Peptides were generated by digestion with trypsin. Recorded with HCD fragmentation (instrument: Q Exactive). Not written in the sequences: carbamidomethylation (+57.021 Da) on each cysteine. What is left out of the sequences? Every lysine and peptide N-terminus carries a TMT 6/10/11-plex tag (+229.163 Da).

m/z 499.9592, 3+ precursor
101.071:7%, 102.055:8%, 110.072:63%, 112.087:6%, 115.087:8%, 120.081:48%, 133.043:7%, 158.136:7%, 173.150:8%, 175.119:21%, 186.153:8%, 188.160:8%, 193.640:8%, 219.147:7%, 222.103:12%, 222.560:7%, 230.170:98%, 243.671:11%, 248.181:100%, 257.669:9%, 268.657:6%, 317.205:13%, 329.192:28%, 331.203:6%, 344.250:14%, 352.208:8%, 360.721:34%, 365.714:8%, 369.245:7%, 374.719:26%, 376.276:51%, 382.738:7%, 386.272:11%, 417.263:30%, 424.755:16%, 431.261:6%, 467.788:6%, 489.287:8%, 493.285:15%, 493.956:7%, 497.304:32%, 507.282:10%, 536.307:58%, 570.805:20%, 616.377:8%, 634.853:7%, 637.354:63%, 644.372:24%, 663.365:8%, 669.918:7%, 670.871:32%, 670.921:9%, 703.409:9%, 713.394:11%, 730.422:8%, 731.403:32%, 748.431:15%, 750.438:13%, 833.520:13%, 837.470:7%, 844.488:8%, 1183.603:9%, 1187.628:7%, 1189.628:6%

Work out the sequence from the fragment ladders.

The precursor ion at m/z 499.9592 carries charge 3+, so its neutral mass is 1496.856 Da.

For the y series, read from the C-terminus and start from water plus a proton (19.018):
y1 376.276: +357.258 = K(+229.16)
y2 536.307: +160.031 = C(+57.02)
y3 637.354: +101.047 = T
y4 750.438: +113.084 = L/I
y5 837.470: +87.032 = S
Between the last y ion and the whole peptide (MH+): 660.39 = a stretch that the mass alone does not identify

In the b series, reading runs from the N-terminus and begins at a proton (1.007):
b1 386.272: +385.265 = R with the terminal +229.16
b 748.431: +362.159 = a stretch that the mass alone does not identify

From b 386.272, y 837.470 and the neutral mass: 275.13 = a gap that may be F + Q (this step gives no order)

That gives R[275.13]SLTCK; these steps do not settle the rest. I and L are not distinguished.

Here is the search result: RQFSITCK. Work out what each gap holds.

QF weighs 275.127, for the gap of 275.13.
Its calculated mass is 1496.854 Da, and the precursor gives 1496.856.

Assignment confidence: 99%
Fragment annotation: 376.28 = y1+, 536.31 = y2+, 268.66 = y2++, 637.35 = y3+, 750.44 = y4+, 837.47 = y5+, 386.27 = b1+, 193.64 = b1++, 257.67 = b2++, 331.20 = b3++, 748.43 = b4+, 374.72 = b4++, 431.26 = b5++, 497.30 = b2-NH3+, 644.37 = b3-NH3+, 730.42 = b4-H2O+, 731.40 = b4-NH3+, 365.71 = b4-H2O++, 844.49 = b5-NH3+, 493.96 = precursor-H2O+++, 101.07 = imm Q, 112.09 = imm R-NH3, 120.08 = imm F, 133.04 = imm C(cam), 230.17 = intact tag